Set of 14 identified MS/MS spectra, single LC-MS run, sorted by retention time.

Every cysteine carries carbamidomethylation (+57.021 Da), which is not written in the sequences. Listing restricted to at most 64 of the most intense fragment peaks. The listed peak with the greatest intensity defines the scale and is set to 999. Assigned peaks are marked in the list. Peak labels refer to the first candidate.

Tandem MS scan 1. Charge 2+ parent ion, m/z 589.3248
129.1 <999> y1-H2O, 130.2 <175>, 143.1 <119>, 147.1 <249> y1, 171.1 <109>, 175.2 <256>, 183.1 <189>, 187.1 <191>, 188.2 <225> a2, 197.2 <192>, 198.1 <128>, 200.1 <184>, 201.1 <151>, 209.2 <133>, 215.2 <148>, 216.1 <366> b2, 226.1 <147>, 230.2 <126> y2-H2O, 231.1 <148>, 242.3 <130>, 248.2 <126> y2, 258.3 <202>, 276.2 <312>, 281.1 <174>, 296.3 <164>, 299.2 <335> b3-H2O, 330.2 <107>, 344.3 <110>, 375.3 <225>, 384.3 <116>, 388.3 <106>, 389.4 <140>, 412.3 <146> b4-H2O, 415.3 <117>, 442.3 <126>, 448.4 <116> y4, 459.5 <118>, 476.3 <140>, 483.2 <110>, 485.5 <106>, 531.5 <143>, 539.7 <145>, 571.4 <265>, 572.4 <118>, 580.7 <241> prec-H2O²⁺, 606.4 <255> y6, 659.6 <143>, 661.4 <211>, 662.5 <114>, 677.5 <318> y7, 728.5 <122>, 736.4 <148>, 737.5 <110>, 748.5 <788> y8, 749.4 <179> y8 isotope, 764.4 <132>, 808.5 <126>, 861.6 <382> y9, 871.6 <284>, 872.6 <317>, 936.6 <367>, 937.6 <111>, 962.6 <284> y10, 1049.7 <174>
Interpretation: NTTIAAGTTVTK
Reliability: near certain, 99%
Runners-up: none
PTMs: none
Monoisotopic mass: 1176.6350 Da
Explained intensity: 40%
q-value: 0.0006
Residues the ladder does not order: N1-T2, G7-T8, T9-V10

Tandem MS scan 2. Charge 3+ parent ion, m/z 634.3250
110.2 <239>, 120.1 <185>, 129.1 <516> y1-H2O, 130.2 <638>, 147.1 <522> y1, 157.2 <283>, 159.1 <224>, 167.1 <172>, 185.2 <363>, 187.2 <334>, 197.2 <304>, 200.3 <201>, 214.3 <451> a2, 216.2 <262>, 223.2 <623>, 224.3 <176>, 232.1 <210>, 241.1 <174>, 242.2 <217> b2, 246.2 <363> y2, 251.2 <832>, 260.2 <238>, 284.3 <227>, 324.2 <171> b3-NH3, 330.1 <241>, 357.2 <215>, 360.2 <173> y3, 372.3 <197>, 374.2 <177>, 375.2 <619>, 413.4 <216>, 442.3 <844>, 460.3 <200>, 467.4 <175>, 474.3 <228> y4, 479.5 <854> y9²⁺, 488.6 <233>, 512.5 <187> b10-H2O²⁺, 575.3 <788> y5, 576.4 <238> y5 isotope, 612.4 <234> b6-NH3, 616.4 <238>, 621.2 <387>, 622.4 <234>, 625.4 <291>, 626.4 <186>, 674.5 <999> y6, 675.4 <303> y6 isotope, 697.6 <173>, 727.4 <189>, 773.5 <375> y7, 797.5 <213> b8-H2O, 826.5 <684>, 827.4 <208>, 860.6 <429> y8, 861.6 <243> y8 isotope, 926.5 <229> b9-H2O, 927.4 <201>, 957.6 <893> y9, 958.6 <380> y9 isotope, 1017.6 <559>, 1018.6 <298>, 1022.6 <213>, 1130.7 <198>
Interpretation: QIVSNSGEEPSVVTNNVK
Reliability: near certain, 99%
Runners-up: none
PTMs: none
Monoisotopic mass: 1899.9538 Da
Explained intensity: 41%
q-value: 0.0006
Residues the ladder does not order: Q1-I2, V3-E9

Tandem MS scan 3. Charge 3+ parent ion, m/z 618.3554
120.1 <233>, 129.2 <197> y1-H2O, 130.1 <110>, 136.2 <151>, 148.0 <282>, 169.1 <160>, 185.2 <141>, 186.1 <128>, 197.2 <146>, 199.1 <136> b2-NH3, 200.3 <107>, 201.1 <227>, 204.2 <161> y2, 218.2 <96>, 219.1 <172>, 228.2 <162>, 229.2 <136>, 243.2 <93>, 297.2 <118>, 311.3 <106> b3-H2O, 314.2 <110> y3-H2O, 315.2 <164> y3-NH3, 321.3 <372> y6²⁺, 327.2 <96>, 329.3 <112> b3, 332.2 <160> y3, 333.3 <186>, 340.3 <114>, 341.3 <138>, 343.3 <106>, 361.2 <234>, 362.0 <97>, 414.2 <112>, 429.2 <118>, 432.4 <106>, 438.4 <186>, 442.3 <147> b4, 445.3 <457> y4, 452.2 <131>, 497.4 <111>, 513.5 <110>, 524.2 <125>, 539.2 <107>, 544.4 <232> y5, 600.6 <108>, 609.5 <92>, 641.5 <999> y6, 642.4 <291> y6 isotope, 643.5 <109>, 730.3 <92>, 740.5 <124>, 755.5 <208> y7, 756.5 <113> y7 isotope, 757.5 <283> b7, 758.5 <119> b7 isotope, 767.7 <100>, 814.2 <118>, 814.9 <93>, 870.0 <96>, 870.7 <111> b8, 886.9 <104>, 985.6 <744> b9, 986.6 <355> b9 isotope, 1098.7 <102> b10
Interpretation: KSILNSNLDLNPVLQGK
Reliability: near certain, 99%
Runners-up: none
PTMs: none
Monoisotopic mass: 1852.0418 Da
Explained intensity: 50%
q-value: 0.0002
Residues the ladder does not order: K1-I3, N5-N7, G16-K17

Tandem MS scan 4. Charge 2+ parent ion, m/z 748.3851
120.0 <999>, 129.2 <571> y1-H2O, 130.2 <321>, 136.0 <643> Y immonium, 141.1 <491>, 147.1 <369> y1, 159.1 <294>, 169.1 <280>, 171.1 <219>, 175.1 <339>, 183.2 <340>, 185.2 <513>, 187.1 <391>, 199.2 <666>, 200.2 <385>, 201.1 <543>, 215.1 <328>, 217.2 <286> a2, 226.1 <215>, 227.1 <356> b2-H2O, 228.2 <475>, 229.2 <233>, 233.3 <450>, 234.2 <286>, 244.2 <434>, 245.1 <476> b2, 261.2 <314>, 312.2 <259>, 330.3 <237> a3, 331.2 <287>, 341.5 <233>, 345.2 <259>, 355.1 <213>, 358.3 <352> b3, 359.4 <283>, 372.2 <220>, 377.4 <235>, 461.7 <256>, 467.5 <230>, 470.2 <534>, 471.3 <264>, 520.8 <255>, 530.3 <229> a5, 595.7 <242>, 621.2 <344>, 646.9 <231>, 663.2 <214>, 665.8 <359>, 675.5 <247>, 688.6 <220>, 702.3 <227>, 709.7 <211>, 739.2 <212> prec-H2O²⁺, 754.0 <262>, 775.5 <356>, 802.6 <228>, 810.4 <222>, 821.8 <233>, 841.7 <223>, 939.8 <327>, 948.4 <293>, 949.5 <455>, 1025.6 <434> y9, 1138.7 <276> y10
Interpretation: EDILSVSTNINYK
Reliability: very likely, 90%
Runners-up: none
PTMs: none
Monoisotopic mass: 1494.7566 Da
Explained intensity: 21%
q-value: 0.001
Residues the ladder does not order: E1-D2, S5-Y12

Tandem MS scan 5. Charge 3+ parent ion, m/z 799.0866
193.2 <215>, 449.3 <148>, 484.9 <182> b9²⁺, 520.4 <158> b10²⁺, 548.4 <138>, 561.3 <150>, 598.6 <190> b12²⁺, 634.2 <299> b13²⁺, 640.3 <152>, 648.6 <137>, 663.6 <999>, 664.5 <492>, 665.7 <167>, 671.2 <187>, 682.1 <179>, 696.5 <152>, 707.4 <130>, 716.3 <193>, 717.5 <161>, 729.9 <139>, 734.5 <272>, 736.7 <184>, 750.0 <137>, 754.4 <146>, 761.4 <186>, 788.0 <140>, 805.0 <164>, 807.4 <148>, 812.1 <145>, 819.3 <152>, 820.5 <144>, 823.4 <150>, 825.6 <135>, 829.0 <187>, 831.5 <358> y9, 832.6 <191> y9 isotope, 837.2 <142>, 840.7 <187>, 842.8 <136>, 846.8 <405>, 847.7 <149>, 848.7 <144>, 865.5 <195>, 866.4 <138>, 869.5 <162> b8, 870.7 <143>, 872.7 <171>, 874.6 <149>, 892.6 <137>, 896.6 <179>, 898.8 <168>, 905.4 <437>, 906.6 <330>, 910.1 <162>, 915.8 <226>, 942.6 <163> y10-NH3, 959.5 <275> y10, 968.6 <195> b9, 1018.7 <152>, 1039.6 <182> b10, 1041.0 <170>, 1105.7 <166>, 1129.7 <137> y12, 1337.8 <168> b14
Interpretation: KDVNPDEAVAVGAAVQGGVLSGDVK
Reliability: very likely, 90%
Runners-up: none
PTMs: none
Monoisotopic mass: 2394.2391 Da
Explained intensity: 21%
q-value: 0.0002
Residues the ladder does not order: K1-A8, V11-G12, G17-K25

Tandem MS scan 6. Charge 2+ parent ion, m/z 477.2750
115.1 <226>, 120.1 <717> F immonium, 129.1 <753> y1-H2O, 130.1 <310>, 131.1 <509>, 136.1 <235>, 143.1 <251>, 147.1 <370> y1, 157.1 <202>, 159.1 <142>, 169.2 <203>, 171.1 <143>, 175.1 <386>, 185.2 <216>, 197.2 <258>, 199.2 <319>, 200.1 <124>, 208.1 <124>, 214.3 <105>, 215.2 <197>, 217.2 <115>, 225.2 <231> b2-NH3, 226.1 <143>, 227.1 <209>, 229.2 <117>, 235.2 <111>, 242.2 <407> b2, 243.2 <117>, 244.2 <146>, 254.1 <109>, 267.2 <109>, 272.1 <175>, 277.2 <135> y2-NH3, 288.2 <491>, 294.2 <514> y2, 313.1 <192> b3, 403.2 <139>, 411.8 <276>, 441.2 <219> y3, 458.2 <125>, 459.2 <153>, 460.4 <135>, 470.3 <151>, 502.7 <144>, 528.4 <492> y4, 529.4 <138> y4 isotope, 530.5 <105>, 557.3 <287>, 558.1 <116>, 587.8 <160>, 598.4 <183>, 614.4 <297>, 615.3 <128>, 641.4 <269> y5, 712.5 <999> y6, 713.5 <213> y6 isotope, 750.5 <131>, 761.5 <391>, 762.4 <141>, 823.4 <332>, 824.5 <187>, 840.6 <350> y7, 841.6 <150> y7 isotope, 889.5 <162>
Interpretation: IQAISFFK
Reliability: near certain, 99%
Runners-up: none
PTMs: none
Monoisotopic mass: 952.5382 Da
Explained intensity: 39%
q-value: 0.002
Residues the ladder does not order: none

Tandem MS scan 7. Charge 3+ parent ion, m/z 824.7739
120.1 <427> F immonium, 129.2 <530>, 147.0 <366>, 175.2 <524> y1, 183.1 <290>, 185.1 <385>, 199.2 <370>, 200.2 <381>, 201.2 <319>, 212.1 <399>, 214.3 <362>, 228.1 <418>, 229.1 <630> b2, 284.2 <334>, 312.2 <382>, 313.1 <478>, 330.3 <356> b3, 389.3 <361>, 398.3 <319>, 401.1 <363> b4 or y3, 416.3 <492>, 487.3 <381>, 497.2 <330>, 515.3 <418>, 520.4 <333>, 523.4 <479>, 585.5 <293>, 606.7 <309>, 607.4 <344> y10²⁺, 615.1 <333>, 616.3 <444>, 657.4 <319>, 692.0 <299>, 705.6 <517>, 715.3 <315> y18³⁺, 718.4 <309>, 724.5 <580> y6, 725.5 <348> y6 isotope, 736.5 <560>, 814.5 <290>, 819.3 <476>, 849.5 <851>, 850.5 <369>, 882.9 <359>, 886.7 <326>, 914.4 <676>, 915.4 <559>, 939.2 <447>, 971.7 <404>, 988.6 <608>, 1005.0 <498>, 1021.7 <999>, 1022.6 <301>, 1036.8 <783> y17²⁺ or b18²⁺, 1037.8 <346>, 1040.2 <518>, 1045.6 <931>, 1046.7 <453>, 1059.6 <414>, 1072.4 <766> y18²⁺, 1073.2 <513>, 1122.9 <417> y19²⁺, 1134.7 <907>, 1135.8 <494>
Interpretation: NNTAMLTTFHEVNM[+15.9949]KPIILLR
Reliability: very likely, 90%
Runners-up: none
PTMs: oxidation on M14
Monoisotopic mass: 2471.3029 Da
Explained intensity: 20%
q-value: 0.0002
Residues the ladder does not order: A4-E11, V12-K15, P16-L20

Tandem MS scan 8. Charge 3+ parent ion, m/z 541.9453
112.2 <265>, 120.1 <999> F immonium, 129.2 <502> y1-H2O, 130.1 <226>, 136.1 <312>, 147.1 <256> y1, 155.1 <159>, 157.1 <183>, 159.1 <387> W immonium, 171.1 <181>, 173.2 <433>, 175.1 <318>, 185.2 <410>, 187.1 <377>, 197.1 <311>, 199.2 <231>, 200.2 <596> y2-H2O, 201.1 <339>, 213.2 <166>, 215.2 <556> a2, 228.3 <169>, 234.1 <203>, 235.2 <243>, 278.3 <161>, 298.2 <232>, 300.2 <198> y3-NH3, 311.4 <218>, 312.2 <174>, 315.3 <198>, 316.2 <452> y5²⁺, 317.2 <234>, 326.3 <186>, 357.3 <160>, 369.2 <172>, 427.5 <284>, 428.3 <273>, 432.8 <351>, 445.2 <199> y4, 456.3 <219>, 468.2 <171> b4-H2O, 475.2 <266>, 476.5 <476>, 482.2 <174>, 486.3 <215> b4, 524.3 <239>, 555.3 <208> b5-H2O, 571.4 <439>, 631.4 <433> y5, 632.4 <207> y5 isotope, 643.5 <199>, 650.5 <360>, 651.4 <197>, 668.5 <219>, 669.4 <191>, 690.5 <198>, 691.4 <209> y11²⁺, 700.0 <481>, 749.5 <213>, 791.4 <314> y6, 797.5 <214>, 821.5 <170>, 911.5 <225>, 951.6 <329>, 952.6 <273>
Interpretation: ELKDSIFCWQVAK
Reliability: near certain, 99%
Runners-up: none
PTMs: only the fixed ones
Monoisotopic mass: 1622.8127 Da
Explained intensity: 33%
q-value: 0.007
Residues the ladder does not order: E1-L2, K3-D4, S5-F7, Q10-A12

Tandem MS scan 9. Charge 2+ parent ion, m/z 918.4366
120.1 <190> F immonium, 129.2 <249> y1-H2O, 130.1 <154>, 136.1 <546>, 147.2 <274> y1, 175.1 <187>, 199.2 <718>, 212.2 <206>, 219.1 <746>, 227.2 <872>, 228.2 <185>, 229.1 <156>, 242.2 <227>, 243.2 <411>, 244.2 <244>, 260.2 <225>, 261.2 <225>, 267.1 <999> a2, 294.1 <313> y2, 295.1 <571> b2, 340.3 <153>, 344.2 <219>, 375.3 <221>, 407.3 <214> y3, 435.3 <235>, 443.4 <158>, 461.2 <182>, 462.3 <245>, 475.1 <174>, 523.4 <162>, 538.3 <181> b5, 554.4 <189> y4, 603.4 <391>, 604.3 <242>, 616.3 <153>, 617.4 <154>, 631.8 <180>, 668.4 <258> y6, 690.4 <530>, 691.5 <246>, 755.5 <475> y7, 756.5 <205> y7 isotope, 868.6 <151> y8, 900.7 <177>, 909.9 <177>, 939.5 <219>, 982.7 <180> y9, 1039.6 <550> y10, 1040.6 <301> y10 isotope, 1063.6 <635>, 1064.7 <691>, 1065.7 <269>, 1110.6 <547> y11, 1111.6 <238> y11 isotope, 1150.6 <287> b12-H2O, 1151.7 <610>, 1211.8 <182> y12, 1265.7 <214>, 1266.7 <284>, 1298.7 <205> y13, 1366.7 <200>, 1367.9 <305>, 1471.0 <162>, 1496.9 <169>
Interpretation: YMAGDSTAGNLSGGFIFK
Reliability: near certain, 99%
Runners-up: none
PTMs: none
Monoisotopic mass: 1834.8560 Da
Explained intensity: 34%
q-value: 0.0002
Residues the ladder does not order: Y1-M2, A3-D5

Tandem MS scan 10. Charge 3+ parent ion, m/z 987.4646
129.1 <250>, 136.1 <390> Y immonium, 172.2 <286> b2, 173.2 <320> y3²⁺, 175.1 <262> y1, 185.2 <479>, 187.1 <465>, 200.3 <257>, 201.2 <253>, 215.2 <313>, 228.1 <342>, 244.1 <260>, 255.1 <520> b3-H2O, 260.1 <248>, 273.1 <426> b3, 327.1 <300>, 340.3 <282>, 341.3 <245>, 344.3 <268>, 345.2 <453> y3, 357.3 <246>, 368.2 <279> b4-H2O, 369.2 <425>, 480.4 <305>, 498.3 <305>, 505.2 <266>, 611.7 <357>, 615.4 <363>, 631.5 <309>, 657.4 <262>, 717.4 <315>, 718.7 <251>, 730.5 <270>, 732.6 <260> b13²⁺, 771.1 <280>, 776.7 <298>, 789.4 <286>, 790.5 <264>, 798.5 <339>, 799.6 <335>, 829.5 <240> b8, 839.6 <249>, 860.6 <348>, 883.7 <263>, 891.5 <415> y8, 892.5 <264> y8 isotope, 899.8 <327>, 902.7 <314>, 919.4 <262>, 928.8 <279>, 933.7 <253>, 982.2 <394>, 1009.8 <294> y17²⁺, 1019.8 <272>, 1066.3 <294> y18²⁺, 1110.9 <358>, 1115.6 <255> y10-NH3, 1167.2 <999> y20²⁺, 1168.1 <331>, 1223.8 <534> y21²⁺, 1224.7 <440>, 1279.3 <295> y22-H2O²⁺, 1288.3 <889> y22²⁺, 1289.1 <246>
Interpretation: GNTIEINSNYVEEHLDQLTSNEDLGR
Reliability: very likely, 90%
Runners-up: none
PTMs: none
Monoisotopic mass: 2959.3795 Da
Explained intensity: 36%
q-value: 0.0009
Residues the ladder does not order: G1-N2, N7-S8, Y10-E13, H14-L18, T19-D23, L24-G25

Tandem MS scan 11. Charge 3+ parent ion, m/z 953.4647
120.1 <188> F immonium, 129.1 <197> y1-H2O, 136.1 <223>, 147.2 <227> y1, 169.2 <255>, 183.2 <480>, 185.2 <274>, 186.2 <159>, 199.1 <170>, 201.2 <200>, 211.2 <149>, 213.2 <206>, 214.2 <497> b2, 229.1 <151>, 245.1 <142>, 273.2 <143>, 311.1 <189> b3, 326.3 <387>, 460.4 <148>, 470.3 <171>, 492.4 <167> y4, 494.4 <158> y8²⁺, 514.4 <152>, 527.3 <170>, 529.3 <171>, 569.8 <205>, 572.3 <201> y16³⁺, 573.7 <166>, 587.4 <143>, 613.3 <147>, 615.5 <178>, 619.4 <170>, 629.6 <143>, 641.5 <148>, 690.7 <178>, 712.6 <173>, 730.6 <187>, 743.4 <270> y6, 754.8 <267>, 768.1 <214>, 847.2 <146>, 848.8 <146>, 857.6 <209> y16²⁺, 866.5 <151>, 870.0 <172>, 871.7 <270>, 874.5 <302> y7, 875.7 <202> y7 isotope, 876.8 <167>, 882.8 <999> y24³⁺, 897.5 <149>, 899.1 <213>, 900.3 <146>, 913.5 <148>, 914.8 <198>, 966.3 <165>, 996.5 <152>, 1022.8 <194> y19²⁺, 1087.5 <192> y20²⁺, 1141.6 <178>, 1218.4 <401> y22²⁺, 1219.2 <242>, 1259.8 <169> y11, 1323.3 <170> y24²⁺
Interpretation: VNPIDFENSEGNLGLSNALMNHMITK
Reliability: near certain, 99%
Runners-up: none
PTMs: none
Monoisotopic mass: 2857.3739 Da
Explained intensity: 36%
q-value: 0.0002
Residues the ladder does not order: V1-N2, D5-F6, N8-E10, G11-L15, S16-A18, N21-H22, M23-T25

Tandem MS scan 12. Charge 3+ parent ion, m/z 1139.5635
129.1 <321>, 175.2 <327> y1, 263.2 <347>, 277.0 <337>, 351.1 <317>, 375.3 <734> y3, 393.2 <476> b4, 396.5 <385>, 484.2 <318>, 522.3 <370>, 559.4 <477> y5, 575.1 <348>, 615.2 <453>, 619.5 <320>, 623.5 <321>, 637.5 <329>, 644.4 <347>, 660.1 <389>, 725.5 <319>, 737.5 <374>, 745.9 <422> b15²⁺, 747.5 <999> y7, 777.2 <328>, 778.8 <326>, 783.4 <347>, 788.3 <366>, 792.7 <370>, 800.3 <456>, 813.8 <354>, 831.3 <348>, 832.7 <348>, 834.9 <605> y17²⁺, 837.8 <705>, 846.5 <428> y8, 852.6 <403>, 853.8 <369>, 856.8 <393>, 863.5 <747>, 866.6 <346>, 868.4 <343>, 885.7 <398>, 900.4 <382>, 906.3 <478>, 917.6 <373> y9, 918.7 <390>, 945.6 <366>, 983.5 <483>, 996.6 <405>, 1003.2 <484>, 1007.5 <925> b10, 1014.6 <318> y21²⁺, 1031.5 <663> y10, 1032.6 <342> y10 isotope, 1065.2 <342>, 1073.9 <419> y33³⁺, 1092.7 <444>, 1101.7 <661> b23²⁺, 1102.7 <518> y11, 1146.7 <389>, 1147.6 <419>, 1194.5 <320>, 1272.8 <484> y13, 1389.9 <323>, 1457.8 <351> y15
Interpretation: TPGHPETGETPGVETTTGPLGQGLANAVGMAIAER
Reliability: near certain, 99%
Runners-up: none
PTMs: none
Monoisotopic mass: 3415.6678 Da
Explained intensity: 35%
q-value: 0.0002
Residues the ladder does not order: T1-P2, G3-H4, P5-T10, P11-E14, T16-G18, P19-L20, G21-Q22, G29-M30, A31-I32, A33-E34

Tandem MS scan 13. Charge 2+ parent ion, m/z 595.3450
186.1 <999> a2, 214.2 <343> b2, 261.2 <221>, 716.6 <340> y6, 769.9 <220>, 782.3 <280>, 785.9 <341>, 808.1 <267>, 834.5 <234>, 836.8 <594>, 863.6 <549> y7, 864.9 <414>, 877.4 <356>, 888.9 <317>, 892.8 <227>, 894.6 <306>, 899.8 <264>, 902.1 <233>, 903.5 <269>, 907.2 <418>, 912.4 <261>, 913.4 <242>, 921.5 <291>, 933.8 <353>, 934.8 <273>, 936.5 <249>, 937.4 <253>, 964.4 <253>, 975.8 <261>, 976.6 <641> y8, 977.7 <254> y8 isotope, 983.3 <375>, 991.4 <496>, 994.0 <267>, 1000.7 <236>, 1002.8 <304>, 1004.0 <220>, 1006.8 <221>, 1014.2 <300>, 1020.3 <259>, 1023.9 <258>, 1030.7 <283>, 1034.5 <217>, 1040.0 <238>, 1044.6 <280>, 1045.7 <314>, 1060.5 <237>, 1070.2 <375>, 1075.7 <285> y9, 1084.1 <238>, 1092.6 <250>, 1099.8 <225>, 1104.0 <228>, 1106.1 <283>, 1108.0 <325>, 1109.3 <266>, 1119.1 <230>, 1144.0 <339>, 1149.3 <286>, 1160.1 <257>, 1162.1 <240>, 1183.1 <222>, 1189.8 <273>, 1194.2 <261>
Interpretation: NVIFLLDDIK
Reliability: very likely, 90%
Runners-up: none
PTMs: none
Monoisotopic mass: 1188.6754 Da
Explained intensity: 17%
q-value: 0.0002
Residues the ladder does not order: L5-K10

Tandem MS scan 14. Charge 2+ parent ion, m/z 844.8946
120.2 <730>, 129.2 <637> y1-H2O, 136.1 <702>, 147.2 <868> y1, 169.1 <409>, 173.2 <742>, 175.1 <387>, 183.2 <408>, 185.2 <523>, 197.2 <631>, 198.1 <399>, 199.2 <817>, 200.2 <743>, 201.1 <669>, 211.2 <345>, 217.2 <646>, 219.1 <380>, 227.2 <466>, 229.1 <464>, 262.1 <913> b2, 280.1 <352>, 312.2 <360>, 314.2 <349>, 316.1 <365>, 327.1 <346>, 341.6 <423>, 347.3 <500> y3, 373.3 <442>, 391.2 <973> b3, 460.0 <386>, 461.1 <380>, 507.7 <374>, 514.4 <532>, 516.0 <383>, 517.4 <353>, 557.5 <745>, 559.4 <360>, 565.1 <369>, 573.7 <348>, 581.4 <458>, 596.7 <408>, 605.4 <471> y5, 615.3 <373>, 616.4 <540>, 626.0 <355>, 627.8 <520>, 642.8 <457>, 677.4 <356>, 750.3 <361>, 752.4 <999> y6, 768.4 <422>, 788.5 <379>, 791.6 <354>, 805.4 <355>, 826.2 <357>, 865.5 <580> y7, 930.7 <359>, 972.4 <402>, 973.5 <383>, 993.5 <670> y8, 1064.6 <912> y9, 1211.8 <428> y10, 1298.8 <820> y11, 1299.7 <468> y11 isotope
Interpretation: M[+15.9949]NESFAQLFEESLK
Reliability: near certain, 99%
Runners-up: none
PTMs: oxidation on M1
Monoisotopic mass: 1687.7763 Da
Explained intensity: 29%
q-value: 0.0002
Residues the ladder does not order: M1-N2, S12-L13

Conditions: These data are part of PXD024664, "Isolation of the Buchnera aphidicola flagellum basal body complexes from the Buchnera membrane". The sample material stems from Buchnera aphidicola str. APS (Acyrthosiphon pisum). The sample: strain: APS (symbiont of Acyrthosiphon pisum); material: Buchnera cells isolated from pea aphids; host: Acyrthosiphon pisum line LSR1, 4th instar. Digestion protease: trypsin. Spectrometer: Orbitrap Fusion. Fragment masses are of low resolution, good to about 0.5 m/z.